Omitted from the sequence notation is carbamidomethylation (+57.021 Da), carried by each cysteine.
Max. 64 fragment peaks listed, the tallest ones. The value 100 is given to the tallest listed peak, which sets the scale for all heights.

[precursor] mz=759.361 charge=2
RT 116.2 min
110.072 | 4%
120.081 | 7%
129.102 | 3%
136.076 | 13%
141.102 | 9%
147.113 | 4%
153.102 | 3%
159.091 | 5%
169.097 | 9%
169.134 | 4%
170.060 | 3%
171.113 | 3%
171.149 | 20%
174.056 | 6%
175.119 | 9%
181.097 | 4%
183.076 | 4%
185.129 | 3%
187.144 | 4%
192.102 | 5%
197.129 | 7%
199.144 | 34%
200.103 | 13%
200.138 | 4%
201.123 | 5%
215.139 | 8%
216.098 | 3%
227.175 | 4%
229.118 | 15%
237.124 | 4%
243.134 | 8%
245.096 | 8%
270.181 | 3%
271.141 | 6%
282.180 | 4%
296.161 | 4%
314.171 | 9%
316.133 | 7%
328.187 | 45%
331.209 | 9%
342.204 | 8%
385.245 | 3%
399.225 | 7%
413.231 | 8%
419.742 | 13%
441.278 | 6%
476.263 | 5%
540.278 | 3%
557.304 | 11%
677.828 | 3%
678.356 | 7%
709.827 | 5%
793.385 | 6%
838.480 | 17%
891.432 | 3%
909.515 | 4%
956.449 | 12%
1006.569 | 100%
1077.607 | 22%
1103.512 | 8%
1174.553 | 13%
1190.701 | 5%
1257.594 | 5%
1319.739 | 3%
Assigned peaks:
mz,ion
175.119,y(1)
476.263,y(4)
678.356,y(6)
793.385,y(7)
956.449,y(8)
1103.512,y(9)
1174.553,y(10)
709.827,y(12) 2+
197.129,b(2)
1257.594,y(11)-CH4SO
677.828,y(12)-CH4SO 2+
169.134,a(2)
120.081,immonium F
136.076,immonium Y
Match: VPM(ox)AFYDTTPFGR (prob. 99%)
Theoretical neutral mass: 1516.7021 Da
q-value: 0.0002
Protein: Multidrug resistance-associated protein 1 (mrp-4, G5EFP3)
Protein positions: 1099-1111
Protein's organism: Caenorhabditis elegans
Stretches of unproven order: P10-G12
Apparently also in the isolation window: VVEIAPAPALPEGVR (2+, m/z 759.44): b(2) 199.144, b(3) 328.187, y(3) 331.209, y(5) 557.304, y(8) 838.480, y(9) 909.515, y(10) 1006.569, y(11) 1077.607, y(13) 1319.739

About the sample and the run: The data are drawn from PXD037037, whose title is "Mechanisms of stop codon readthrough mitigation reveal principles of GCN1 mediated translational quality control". Species listed for the study: Caenorhabditis elegans and Homo sapiens. The enzyme used for digestion was trypsin. The fragmentation method was HCD, and the measurements were made on Q Exactive HF.